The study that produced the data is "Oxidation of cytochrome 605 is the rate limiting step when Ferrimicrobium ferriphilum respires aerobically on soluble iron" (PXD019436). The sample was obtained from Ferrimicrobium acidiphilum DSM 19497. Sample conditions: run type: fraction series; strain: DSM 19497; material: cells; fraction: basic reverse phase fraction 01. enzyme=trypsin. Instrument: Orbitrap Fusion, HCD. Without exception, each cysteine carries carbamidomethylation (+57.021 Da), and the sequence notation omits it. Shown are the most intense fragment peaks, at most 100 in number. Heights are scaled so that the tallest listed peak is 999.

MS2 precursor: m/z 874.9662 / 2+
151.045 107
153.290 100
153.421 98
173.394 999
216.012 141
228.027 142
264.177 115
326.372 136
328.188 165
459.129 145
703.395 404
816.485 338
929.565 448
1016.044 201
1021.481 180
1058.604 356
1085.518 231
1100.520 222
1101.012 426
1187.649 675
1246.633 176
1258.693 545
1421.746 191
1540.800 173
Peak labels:
| m/z | ion |
|---|---|
| 703.395 | y6+ |
| 816.485 | y7+ |
| 929.565 | y8+ |
| 1058.604 | y9+ |
| 1187.649 | y10+ |
| 1258.693 | y11+ |
| 1421.746 | y12+ |
| 328.188 | b3+ |
Possible identities: {"LDVYAEELLCLALAR": 0.99}
Modifications: only the fixed ones
Chemical formula: C78H129N19O24S
Calculated mass: 1747.9179 Da
Precursor mass error: -0.0 ppm
Protein's organism: Ferrimicrobium acidiphilum
Precursor neutral mass: 1747.918 Da
Residues the ladder does not order: L1-V3, C10-R15